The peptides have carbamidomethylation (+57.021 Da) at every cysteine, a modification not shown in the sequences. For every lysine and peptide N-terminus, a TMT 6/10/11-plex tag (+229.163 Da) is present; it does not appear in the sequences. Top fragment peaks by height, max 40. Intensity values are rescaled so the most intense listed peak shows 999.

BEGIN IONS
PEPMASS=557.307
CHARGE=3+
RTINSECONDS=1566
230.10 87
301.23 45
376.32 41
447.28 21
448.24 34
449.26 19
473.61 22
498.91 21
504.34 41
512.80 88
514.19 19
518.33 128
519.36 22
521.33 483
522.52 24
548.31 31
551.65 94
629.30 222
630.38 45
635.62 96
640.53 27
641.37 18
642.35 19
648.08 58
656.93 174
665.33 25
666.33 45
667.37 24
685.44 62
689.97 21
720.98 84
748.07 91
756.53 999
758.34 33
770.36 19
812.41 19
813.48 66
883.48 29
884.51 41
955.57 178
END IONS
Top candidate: AVNDAIAEMQK and a sodium ion in place of a proton (+21.982 Da), position not fixed by the fragments
Posterior probability: 90%
Observed mass: 1668.899 Da
Explained peaks:
* 301.23 = b1
* 376.32 = y1
* 504.34 = y2
* 518.33 = b8++
* 521.33 = y7++
* 551.65 = p-H2O+++
* 629.30 = b4
* 630.38 = b4 isotope
* 635.62 = y9++ or y3
* 685.44 = y10++
* 813.48 = b6
* 884.51 = b7

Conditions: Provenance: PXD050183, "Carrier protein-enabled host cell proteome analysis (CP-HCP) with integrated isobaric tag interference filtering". The biological source of the sample is Escherichia coli. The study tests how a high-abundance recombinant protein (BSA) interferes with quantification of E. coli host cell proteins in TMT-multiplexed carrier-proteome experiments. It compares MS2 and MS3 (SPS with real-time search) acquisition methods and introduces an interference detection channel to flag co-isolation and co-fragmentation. Sample details: strain: DH5-alpha; material: cell lysate digest; medium: LB broth. The digesting enzyme was trypsin. Instrument: Orbitrap Fusion (fragmentation by CID). The fragment scans are low resolution (about ±0.5 m/z).